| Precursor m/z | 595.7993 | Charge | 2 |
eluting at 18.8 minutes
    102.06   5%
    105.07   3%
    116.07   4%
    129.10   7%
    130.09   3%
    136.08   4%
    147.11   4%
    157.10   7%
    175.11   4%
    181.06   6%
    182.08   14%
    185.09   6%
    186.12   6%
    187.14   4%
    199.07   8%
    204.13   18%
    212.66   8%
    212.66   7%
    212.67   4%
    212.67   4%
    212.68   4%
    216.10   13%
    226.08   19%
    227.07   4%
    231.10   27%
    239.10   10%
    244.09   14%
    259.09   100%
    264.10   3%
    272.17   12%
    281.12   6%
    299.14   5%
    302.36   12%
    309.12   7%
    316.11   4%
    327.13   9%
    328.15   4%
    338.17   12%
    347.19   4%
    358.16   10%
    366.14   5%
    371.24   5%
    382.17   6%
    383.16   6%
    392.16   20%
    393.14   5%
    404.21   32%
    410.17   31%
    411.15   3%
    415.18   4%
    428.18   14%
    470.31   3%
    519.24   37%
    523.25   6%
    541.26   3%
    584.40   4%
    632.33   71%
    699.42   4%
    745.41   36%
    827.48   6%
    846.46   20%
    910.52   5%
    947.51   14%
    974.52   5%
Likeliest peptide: ENTTIIDGE[+14.0157]GK 90%
Mods: methylation on E9; Formula: C49H83N13O21; Calculated monoisotopic mass: 1189.5826 Da; Error: +1.2 ppm; Matched intensity: 45%; Bonds covered: 9 of 10; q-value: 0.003; Measured neutral mass: 1189.584 Da; Order taken from the database: E1-N2
Fragment assignments: 147.11 [y1] | 204.13 [y2] | 347.19 [y3] | 404.21 [y4] | 519.24 [y5] | 632.33 [y6] | 745.41 [y7] | 846.46 [y8] | 947.51 [y9] | 244.09 [b2] | 129.10 [y1-H2O] | 130.09 [y1-NH3] | 186.12 [y2-H2O] | 226.08 [b2-H2O] | 227.07 [b2-NH3] | 327.13 [b3-H2O] | 428.18 [b4-H2O] | 541.26 [b5-H2O] | 102.06 [a1] | 216.10 [a2] | 316.11 [internal-DGE[+14.0157]]

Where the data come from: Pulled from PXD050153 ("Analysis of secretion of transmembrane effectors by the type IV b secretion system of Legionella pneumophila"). The sample comes from Legionella pneumophila. Cleavage enzyme: trypsin. Mass spectrometer: Q Exactive. Fragmentation method: HCD.